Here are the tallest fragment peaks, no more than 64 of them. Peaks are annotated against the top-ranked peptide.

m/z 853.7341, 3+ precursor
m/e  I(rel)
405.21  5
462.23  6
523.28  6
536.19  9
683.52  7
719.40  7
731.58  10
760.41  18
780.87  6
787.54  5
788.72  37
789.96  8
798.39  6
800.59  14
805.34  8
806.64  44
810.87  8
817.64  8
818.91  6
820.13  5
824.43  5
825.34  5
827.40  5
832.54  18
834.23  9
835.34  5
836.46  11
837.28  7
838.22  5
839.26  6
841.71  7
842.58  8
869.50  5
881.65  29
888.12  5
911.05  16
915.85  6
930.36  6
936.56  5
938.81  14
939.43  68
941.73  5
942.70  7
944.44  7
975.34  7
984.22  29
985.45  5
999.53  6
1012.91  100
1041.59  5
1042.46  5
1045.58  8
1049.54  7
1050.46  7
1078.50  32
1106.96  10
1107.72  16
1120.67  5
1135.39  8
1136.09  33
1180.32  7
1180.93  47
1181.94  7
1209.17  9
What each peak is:
- 536.19: b5
- 731.58: y13++
- 788.72: y15++
- 798.39: b7
- 805.34: y7
- 806.64: y22+++
- 881.65: y17++
- 939.43: y18++
- 984.22: b9
- 1012.91: y19++
- 1209.17: y22++
Candidate: AAFDMFDADGGGDISVK(+57.02)ELGTVMR [25%]; AAFDMFDADGGGD(+57.02)ISVKELGTVMR [20%]; AAFDMFDADGGGDISVKELGTVM(+57.02)R [15%]
The fragments leave the site open.
Precursor neutral mass: 2558.180 Da

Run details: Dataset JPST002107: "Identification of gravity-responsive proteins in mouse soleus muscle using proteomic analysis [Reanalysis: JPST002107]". The sample is from Mus musculus. Sample conditions: strain: C57BL/6J; material: soleus muscle; treatment: hypergravity. Enzyme used for proteolysis: trypsin. The data come from LTQ Orbitrap Elite. Expect fragment mass errors of up to 0.5 m/z.